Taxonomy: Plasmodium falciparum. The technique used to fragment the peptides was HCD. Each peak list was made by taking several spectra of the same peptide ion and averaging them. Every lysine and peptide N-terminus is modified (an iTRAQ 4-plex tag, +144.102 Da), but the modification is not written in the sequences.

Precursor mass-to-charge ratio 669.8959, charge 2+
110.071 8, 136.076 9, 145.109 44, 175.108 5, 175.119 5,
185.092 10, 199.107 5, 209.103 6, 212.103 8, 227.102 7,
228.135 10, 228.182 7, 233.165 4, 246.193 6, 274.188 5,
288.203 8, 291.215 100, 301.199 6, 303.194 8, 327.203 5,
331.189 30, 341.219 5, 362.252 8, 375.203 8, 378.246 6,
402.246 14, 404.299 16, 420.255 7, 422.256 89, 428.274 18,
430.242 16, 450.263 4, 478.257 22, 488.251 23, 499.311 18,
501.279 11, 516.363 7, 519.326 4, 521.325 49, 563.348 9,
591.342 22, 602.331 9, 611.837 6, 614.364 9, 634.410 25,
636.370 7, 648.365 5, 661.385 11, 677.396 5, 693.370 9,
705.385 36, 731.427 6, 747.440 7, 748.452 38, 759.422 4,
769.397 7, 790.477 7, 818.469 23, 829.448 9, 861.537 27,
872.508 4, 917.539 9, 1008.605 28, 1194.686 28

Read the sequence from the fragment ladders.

Neutral precursor mass: 1337.777 Da, from m/z 669.8959 at charge 2+.

Here is the y series, read from the C-terminus and starting from water plus a proton (19.018):
y1 291.215: +272.197 = K(+144.10)
y2 422.256: +131.041 = M
y3 521.325: +99.069 = V
y4 634.410: +113.085 = L/I
y5 748.452: +114.042 = N
y6 861.537: +113.085 = L/I
y7 1008.605: +147.068 = F
From the last y ion to the intact peptide (MH+): 330.18 = W with the terminal +144.10

Series: b; read from: N-terminus; start: a proton (1.007):
b1 331.189: +330.182 = W with the terminal +144.10
b2 478.257: +147.068 = F
b3 591.342: +113.085 = L/I
b4 705.385: +114.043 = N
b5 818.469: +113.084 = L/I
b6 917.539: +99.070 = V
Remainder from the last b ion to MH+ minus water: 403.23 = possibly K(+144.10) + M

The spectrum matches WFLNLVMK, whose calculated mass is 1337.777 Da. The masses do not tell L from I, so that choice is not read from the ladders.

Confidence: confident, 99%
Fragment matches:
| m/z | ion |
|---|---|
| 291.215 | y1+ |
| 422.256 | y2+ |
| 521.325 | y3+ |
| 634.410 | y4+ |
| 748.452 | y5+ |
| 861.537 | y6+ |
| 1008.605 | y7+ |
| 331.189 | b1+ |
| 478.257 | b2+ |
| 591.342 | b3+ |
| 705.385 | b4+ |
| 818.469 | b5+ |
| 917.539 | b6+ |
| 274.188 | y1-NH3+ |
| 731.427 | y5-NH3+ |
| 303.194 | a1+ |
| 450.263 | a2+ |
| 563.348 | a3+ |
| 677.396 | a4+ |
| 790.477 | a5+ |
| 661.385 | prec-NH3++ |
| 228.135 | internal LN |
| 327.203 | internal NLV |
| 341.219 | internal LNL |
| 375.203 | internal FLN |
| 145.109 | tag ion |